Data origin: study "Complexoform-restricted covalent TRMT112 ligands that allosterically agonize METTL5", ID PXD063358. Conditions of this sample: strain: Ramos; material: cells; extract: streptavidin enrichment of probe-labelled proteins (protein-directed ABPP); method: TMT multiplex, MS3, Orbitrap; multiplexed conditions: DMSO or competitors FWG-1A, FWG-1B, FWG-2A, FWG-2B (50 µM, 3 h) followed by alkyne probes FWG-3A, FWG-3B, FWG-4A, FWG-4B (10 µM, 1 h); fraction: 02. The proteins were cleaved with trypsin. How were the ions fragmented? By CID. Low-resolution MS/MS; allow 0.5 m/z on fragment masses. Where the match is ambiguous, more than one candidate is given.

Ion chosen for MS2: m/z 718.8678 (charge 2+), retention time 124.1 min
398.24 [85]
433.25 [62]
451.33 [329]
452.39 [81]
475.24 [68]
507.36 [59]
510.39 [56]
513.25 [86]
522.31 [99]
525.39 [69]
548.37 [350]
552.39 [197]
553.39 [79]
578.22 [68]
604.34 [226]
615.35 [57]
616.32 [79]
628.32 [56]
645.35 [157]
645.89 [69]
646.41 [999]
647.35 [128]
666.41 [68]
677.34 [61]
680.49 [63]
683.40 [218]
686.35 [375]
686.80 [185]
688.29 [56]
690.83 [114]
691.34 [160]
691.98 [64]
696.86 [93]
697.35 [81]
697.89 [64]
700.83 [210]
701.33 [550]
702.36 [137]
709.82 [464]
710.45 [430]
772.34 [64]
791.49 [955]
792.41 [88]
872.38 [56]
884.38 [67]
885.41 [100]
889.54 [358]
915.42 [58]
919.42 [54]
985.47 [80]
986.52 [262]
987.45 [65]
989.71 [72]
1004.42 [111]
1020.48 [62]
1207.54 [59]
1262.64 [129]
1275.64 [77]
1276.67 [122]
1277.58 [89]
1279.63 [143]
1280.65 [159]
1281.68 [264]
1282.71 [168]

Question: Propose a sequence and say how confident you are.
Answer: [TMTpro]-QDQDAGTIER
P(correct): 99%

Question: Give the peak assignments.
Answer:
b1+ 433.25
b2+ 548.37
y6-H2O+ 628.32
y6+ 646.41
y6+ isotope 647.35
prec-H2O++ 709.82
b4+ 791.49
b4+ isotope 792.41
y8-NH3+ 872.38
y8+ 889.54
b6+ 919.42
y9-H2O+ 986.52
y9+ 1004.42
b7+ 1020.48
b9+ 1262.64

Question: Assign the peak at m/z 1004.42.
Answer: The peak at m/z 1004.42 comes from y9+, that is, the last 9 residues (DQDAGTIER), charge 1+.

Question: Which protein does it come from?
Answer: DNA-directed RNA polymerase, mitochondrial (POLRMT, O00411), residues 309 to 318.

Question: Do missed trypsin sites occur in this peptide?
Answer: Zero missed sites.

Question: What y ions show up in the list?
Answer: y6, y8 and y9.